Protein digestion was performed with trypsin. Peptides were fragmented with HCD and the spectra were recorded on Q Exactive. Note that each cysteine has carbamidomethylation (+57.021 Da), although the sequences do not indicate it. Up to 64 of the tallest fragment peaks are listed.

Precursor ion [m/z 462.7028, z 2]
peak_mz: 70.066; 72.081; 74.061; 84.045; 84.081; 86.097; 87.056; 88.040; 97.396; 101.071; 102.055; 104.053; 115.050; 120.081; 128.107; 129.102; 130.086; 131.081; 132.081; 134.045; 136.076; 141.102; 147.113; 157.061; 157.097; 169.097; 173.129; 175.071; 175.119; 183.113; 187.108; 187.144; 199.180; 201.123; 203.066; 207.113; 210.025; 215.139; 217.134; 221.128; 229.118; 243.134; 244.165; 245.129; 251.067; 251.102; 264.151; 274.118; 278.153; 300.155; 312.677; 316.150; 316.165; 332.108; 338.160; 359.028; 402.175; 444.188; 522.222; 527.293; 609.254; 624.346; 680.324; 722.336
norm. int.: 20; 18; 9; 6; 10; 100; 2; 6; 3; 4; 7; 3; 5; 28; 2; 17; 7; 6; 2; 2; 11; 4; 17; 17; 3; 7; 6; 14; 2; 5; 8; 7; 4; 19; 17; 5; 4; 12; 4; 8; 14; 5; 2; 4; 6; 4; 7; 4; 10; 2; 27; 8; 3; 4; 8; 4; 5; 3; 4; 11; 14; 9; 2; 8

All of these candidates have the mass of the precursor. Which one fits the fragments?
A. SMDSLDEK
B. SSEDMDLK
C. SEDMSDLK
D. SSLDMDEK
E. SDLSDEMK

E: SDLSDEMK.

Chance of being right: 99%
Matched peaks: E-H2O immonium (84.045); K-NH3 immonium (84.081); L/I immonium (86.097); D immonium (88.040); E immonium (102.055); M immonium (104.053); y1-H2O (129.102); y1-NH3 (130.086); y1 (147.113); a2 (175.071); b2 (203.066); y2 (278.153); b3 (316.150); internal SDE (332.108); y4 (522.222); y5 (609.254); y6 (722.336)